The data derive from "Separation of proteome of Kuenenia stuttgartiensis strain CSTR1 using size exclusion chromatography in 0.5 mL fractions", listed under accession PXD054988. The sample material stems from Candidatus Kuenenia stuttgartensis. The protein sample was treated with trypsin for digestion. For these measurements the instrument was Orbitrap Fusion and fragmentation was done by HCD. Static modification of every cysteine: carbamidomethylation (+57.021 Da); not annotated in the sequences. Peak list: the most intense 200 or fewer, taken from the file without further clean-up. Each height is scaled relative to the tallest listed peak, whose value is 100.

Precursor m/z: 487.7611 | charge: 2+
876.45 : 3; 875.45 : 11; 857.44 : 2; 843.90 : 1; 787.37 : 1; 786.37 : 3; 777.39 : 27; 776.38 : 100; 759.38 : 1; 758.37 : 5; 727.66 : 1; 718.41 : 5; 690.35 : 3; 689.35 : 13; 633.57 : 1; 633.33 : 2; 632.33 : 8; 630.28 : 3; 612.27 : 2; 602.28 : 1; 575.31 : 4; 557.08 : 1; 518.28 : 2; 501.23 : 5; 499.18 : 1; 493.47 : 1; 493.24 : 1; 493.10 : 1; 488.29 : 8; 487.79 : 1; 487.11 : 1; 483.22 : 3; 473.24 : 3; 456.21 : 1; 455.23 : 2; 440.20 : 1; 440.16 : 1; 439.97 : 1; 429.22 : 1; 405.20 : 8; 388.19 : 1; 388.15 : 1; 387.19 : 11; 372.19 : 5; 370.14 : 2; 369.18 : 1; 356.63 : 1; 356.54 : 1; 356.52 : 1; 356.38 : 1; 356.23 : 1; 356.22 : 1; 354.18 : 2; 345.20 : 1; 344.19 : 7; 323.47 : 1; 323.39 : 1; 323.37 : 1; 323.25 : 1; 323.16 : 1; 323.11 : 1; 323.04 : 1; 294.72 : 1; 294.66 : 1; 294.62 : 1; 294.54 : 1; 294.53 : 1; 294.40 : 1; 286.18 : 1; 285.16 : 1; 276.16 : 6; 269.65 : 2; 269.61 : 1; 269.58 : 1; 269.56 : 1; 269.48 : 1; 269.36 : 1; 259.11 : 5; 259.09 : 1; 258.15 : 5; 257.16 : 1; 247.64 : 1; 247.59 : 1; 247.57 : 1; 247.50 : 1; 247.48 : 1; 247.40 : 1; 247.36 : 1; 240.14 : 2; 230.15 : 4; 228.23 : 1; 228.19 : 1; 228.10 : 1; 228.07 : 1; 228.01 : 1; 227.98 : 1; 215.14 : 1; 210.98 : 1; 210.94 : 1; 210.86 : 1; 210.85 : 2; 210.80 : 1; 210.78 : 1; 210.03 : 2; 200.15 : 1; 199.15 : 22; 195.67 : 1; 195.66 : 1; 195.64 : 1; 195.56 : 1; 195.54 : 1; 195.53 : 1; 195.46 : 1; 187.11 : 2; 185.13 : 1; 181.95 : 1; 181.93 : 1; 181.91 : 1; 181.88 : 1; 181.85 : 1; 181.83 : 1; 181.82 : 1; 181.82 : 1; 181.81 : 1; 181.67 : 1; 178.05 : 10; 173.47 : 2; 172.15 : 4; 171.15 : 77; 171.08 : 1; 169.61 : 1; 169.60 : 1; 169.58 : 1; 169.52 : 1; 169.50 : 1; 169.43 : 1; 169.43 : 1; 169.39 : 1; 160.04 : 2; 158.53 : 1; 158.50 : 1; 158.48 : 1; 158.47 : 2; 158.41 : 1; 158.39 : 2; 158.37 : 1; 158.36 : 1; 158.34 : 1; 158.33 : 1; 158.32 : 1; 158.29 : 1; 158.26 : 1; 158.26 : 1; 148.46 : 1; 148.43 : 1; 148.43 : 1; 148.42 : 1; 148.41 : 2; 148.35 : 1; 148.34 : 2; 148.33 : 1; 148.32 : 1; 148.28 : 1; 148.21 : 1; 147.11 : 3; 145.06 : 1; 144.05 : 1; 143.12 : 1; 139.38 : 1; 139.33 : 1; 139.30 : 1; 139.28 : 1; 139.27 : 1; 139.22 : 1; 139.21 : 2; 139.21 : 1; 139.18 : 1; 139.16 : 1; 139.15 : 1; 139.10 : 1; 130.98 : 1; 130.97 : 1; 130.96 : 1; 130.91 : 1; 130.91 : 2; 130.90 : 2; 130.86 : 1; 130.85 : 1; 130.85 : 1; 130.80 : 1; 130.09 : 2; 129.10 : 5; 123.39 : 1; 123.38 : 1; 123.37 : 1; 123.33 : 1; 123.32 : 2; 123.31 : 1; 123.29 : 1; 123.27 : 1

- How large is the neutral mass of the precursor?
  Mass (neutral) 973.508 Da, computed as (m/z − 1.00728) × 2.

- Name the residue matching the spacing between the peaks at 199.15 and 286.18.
  Gap 87.03: serine (S), residue mass 87.03.

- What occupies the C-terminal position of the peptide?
  Lysine, i.e. K.

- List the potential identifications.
  VVSGGGIEEK
Probability: 99%
Runners-up: none close

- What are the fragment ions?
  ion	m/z
y1-H2O	129.10
y1-NH3	130.09
internal-SG	145.06
y1	147.11
a2	171.15
a2 isotope	172.15
internal-VS	187.11
b2	199.15
b2 isotope	200.15
y2-H2O	258.15
internal-EE	259.09
internal-SGGG	259.11
y2	276.16
internal-GGGI	285.16
b3	286.18
y3-H2O	387.19
y3-H2O isotope	388.19
y3	405.20
y9-H2O++	429.22
y4	518.28
y5	575.31
y6	632.33
y6 isotope	633.33
y7	689.35
y7 isotope	690.35
y8-H2O	758.37
y8-H2O isotope	759.38
y8	776.38
y8 isotope	777.39
y9-H2O	857.44
y9	875.45
y9 isotope	876.45

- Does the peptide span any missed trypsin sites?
  Zero missed sites.

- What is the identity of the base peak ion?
  The signal at m/z 776.38 corresponds to y8, namely the last 8 residues (SGGGIEEK), charge 1+.